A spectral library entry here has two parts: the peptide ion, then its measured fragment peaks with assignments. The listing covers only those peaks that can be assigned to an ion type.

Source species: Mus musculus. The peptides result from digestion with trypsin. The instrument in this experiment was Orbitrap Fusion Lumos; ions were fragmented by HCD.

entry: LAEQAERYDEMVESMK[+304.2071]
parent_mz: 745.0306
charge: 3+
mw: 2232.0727
mz: [101.071,102.055,104.053,157.134,185.129,201.087,217.082,298.140,305.215,316.150,451.320,538.755,582.361,603.276,669.393,780.426,798.435,1076.502,1177.548,1205.545,1308.587,1336.586]
RelativeIntensity: [87,91,252,237,220,81,74,92,91,114,1000,77,374,76,567,117,363,335,156,627,124,240]
ion: ["Q immonium","E immonium","M immonium","a2","b2","AE internal","ES internal","VES-H2O internal","whole tag","VES internal","y1","b9 2+","y2","b10 2+","y3","y4-H2O","y4","b9","a10","b10","a11","b11"]
Assignment confidence: very strong

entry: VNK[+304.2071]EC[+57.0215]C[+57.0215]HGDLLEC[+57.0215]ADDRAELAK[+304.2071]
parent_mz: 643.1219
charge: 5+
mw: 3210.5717
mz: [102.055,214.119,305.214,451.320,496.315,522.357,553.827,611.342,616.795,635.441,645.308,646.861,694.308,702.820,726.876,759.362,782.393,791.397,815.904,859.722,880.426]
RelativeIntensity: [83,63,128,563,116,392,291,276,67,81,56,361,73,1000,452,649,117,312,225,94,131]
ion: ["E immonium","b2","whole tag","y1","y6 2+","y2","y7 2+","y8 2+","b7 2+","y3","b8 2+","y9 2+","b9-NH3 2+","b9 2+","y10 2+","b10 2+","y11-H2O 2+","y11 2+","b11 2+","b19 3+","b12 2+"]
Assignment confidence: very strong